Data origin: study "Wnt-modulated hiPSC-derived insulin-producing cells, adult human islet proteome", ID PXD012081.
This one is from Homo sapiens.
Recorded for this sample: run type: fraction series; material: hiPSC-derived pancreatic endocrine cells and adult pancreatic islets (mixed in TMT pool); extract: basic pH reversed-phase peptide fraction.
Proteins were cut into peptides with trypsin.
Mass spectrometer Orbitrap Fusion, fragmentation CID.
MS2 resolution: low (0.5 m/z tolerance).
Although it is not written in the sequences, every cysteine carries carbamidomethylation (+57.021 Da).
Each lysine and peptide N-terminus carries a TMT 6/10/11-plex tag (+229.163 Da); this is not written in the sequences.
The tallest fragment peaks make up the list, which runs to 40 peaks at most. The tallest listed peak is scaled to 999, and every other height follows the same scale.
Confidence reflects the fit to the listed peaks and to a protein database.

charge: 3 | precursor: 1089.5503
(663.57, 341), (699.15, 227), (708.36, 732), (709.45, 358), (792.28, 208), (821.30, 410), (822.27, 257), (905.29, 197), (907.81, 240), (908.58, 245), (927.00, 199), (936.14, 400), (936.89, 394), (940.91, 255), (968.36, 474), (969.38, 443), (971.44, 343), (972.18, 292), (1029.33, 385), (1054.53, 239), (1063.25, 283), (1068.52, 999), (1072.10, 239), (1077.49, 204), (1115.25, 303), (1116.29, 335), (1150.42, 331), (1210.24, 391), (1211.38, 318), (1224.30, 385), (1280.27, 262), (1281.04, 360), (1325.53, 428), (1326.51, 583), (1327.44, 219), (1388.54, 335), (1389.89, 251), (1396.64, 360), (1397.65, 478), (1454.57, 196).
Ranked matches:
1. HTGPGILSM(ox)AN(deam)AGPNTNGSQFFICTAK (confidence 45%)
2. HTGP(ox)GILSMAN(deam)AGPNTNGSQFFICTAK (confidence 25%)
3. HTGPGILSM(ox)ANAGPNTN(deam)GSQFFICTAK (confidence 10%)
Same sequence; the site is what is uncertain.
Precursor neutral mass: 3265.629 Da
Assigned peaks (best match):
- y4, 708.36
- y5, 821.30
- y6, 968.36
- y7, 1115.25
- y14(2+), 907.81
- y15(2+), 936.14
- y16(2+), 971.44
- y17(2+), 1029.33
- b6, 792.28
- b7, 905.29
- b11, 1325.53
- b12, 1396.64
- b12(2+), 699.15
- b17(2+), 940.91
- b21(2+), 1150.42
- b23(2+), 1280.27
- y15-18(2+), 927.00
- y4 13C, 709.45
- y5 13C, 822.27